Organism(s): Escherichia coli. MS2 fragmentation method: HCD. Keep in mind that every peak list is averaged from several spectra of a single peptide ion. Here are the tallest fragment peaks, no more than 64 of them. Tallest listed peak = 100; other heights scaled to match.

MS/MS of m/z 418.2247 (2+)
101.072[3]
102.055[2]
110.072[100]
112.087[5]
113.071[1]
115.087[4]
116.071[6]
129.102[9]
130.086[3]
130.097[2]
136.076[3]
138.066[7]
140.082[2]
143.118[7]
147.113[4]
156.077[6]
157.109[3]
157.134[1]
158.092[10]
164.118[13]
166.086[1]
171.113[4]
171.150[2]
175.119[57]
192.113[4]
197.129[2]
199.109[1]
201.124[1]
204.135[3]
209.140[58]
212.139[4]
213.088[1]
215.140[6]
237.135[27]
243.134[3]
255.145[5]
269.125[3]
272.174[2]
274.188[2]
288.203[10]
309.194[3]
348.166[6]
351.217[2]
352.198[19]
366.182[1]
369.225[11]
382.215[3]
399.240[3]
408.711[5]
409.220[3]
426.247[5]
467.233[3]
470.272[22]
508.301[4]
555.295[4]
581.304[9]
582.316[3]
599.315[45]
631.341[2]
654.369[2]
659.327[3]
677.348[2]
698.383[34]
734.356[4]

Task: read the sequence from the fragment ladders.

The precursor m/z of 418.2247 at charge 2+ translates to a neutral mass of 834.435 Da.

The y series is read from the C-terminus and starts from water plus a proton (19.018):
y1 175.119: +156.101 = R
y2 272.174: +97.055 = P
y3 369.225: +97.051 = P
y4 470.272: +101.047 = T
y5 599.315: +129.043 = E
y6 698.383: +99.068 = V
Step from the final y ion to the whole peptide (MH+): 137.06 = H

The assignment is HVETPPR, and calculation gives its mass as 834.435 Da.

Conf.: firm
Fragment assignments:
102.055: E immonium
110.072: H immonium
112.087: R-NH3 immonium
157.109: y1-H2O
158.092: y1-NH3
171.113: int(TP-CO)
175.119: y1
199.109: int(TP)
209.140: a2
237.135: b2
255.145: y2-NH3
272.174: y2
348.166: b3-H2O
351.217: y3-H2O
352.198: y3-NH3
369.225: y3
409.220: prec-H2O^2
470.272: y4
581.304: y5-H2O
582.316: y5-H2O 13C
599.315: y5
698.383: y6